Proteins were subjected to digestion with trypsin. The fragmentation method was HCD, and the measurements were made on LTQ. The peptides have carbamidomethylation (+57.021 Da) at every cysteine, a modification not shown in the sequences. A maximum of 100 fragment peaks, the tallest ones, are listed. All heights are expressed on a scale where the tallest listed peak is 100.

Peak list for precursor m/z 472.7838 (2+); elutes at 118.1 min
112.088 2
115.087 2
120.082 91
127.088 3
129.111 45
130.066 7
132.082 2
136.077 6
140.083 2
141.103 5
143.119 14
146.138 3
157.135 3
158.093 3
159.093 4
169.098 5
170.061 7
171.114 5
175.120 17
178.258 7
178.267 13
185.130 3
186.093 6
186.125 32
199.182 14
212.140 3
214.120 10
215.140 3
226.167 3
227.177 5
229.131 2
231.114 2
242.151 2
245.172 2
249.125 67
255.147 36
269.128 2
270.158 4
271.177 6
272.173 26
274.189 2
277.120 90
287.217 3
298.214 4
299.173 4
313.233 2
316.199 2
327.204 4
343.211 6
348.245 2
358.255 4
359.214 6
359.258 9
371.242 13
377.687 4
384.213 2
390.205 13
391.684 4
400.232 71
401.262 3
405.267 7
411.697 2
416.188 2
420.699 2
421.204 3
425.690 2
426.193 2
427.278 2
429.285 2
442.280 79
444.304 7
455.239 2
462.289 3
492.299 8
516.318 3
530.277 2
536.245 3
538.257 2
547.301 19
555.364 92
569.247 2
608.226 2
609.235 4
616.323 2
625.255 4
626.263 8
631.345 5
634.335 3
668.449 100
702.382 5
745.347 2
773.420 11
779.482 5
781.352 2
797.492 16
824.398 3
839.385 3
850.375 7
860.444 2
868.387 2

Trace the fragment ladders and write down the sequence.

Converting the precursor at m/z 472.7838 (2+) to neutral mass gives 943.553 Da.

We read the y series from the C-terminus, starting from water plus a proton (19.018):
y1 175.120: +156.102 = R
y2 272.173: +97.053 = P
y3 371.242: +99.069 = V
y4 442.280: +71.038 = A
y5 555.364: +113.084 = L/I
y6 668.449: +113.085 = L/I
y7 797.492: +129.043 = E
From the last y ion up to MH+: 147.07 = F

With a proton (1.007) as the starting point, the b ladder from the N-terminus reads:
b2 277.120: +276.113 = maybe E + F; order not shown
b3 390.205: +113.085 = L/I

Sequence matched: FEIIAVPR (theoretical mass 943.549 Da). The masses do not tell L from I, so that choice is not read from the ladders.

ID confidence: almost certain
Labelled peaks: 112.088: imm. R-NH3 | 120.082: imm. F | 143.119: int AV-CO | 157.135: int IA-CO | 158.093: y1-NH3 | 171.114: int AV | 175.120: y1 | 185.130: int IA | 199.182: int II-CO | 227.177: int II | 249.125: a2 | 255.147: y2-NH3 | 272.173: y2 | 277.120: b2 | 298.214: int IIA | 371.242: y3 | 390.205: b3 | 442.280: y4 | 555.364: y5 | 668.449: y6 | 779.482: y7-H2O | 797.492: y7